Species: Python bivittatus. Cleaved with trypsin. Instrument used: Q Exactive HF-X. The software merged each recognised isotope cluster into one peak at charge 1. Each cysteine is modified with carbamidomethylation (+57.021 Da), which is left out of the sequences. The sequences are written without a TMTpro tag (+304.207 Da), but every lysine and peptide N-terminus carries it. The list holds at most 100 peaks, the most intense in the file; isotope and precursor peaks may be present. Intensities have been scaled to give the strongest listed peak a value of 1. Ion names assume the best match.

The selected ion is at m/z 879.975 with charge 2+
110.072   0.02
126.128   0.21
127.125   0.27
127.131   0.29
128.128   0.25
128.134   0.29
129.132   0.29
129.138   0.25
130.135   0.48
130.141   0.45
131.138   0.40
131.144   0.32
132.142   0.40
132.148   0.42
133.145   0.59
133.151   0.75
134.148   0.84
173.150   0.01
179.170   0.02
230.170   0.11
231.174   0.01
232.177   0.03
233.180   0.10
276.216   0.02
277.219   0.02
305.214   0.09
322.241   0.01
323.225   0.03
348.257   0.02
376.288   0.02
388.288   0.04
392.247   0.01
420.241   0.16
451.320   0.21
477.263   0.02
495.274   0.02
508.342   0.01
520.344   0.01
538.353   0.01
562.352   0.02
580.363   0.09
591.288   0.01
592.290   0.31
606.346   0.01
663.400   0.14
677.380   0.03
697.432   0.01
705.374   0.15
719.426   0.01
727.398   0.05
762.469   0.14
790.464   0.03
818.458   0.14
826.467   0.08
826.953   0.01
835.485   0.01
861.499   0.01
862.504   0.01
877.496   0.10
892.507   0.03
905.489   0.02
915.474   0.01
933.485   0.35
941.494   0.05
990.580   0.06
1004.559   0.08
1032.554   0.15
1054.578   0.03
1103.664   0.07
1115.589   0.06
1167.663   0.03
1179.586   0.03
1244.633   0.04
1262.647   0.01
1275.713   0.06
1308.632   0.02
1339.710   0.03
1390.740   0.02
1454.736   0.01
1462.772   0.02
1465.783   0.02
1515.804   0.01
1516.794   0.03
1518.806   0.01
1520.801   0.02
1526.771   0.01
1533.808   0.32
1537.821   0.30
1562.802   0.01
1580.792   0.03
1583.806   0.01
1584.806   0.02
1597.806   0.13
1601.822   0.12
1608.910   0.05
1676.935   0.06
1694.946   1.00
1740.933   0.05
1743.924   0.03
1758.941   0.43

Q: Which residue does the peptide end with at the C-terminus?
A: That is lysine (K).

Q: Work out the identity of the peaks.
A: 451.320 is y1, 580.363 is y2, 727.398 is y3, 826.467 is y4, 941.494 is y5, 1054.578 is y6, 1167.663 is y7, 1339.710 is y9, 420.241 is b1, 477.263 is b2, 592.290 is b3, 705.374 is b4, 818.458 is b5, 933.485 is b6, 1032.554 is b7, 1179.586 is b8, 1308.632 is b9, 562.352 is y2-H2O, 663.400 is y3-CH4SO, 762.469 is y4-CH4SO, 877.496 is y5-CH4SO, 990.580 is y6-CH4SO, 1103.664 is y7-CH4SO, 1275.713 is y9-CH4SO, 915.474 is b6-H2O, 1115.589 is b8-CH4SO, 1244.633 is b9-CH4SO, 392.247 is a1, 677.380 is a4, 790.464 is a5, 905.489 is a6, 1004.559 is a7, 1758.941 is parent, 305.214 is whole tag, 126.128 is tag reporter, 127.125 is tag reporter, 127.131 is tag reporter, 128.128 is tag reporter, 128.134 is tag reporter, 129.132 is tag reporter, 129.138 is tag reporter, 130.135 is tag reporter, 130.141 is tag reporter, 131.138 is tag reporter, 131.144 is tag reporter, 132.142 is tag reporter, 132.148 is tag reporter, 133.145 is tag reporter, 133.151 is tag reporter, 134.148 is tag reporter

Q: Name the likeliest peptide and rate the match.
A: DGDIIDVM(+15.99)EK - confident

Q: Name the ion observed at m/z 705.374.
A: m/z 705.374 is assigned as b4, that is, the first 4 residues (DGDI), charge 1+.

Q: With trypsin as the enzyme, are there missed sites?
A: Count: 0.